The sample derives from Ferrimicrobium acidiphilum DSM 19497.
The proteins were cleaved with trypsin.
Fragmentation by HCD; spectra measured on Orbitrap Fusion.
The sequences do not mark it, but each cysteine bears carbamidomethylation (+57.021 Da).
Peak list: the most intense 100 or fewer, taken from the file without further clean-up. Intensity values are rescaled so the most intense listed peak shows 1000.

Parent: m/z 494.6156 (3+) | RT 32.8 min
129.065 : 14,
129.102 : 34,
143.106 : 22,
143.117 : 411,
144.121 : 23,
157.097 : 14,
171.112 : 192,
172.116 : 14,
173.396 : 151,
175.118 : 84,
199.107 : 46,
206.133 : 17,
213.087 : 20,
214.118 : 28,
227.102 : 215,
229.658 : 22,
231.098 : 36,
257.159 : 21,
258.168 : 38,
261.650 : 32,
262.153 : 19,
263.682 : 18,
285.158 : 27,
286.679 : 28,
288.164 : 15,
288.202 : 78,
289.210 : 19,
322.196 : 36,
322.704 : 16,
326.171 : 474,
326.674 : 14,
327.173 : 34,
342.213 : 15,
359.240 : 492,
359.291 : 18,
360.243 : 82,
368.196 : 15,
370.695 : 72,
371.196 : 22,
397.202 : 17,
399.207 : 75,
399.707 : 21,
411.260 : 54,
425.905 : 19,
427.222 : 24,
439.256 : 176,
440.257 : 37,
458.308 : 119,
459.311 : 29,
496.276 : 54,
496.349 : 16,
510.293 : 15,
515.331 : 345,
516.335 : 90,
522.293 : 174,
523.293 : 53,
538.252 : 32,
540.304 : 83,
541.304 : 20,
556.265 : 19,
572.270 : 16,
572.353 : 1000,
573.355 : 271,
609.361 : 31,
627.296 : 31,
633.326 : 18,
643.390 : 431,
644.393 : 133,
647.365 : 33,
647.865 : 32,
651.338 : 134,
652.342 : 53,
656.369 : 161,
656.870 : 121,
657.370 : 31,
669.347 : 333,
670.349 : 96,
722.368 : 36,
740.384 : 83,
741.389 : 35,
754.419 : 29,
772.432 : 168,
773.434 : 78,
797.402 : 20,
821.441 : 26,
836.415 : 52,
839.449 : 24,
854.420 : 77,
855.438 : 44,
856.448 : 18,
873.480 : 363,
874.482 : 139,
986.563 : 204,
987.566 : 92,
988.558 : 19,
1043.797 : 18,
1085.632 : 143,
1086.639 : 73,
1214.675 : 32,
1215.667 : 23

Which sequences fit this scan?
  AVPEVITEAGGVAIR: firm

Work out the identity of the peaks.
AG internal at 129.065 | GV-CO internal at 129.102 | a2+ at 143.117 | a2+ M+1 at 144.121 | GV internal at 157.097 | b2+ at 171.112 | b2+ M+1 at 172.116 | y1+ at 175.118 | PE-CO internal at 199.107 | TE-H2O internal at 213.087 | GGV internal at 214.118 | PE internal at 227.102 | y4++ at 229.658 | TE internal at 231.098 | y5++ at 258.168 | AGGV internal at 285.158 | y6++ at 286.679 | y2+ at 288.202 | y7++ at 322.196 | VPE internal at 326.171 | VPE internal M+1 at 327.173 | y3-NH3+ at 342.213 | y3+ at 359.240 | y3+ M+1 at 360.243 | PEVI internal at 439.256 | PEVI internal M+1 at 440.257 | y4+ at 458.308 | y4+ M+1 at 459.311 | b5+ at 496.276 | y5+ at 515.331 | y5+ M+1 at 516.335 | PEVIT internal at 540.304 | PEVIT internal M+1 at 541.304 | y6+ at 572.353 | y6+ M+1 at 573.355 | b6+ at 609.361 | y7+ at 643.390 | y7+ M+1 at 644.393 | y13-H2O++ at 647.365 | y13-H2O++ M+1 at 647.865 | y13++ at 656.369 | y13++ M+1 at 656.870 | y13++ M+2 at 657.370 | PEVITE internal at 669.347 | PEVITE internal M+1 at 670.349 | y8-H2O+ at 754.419 | y8+ at 772.432 | y8+ M+1 at 773.434 | b8-H2O+ at 821.441 | b8+ at 839.449 | y9+ at 873.480 | y9+ M+1 at 874.482 | y10+ at 986.563 | y10+ M+1 at 987.566 | y11+ at 1085.632 | y11+ M+1 at 1086.639 | y12+ at 1214.675

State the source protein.
Phosphomannomutase/phosphoglucomutase (algC, A0A0D8FVV0), residues 285 to 299.

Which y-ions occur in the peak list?
y1, y2, y3, y4, y5, y6, y7, y8, y9, y10, y11, y12 and y13.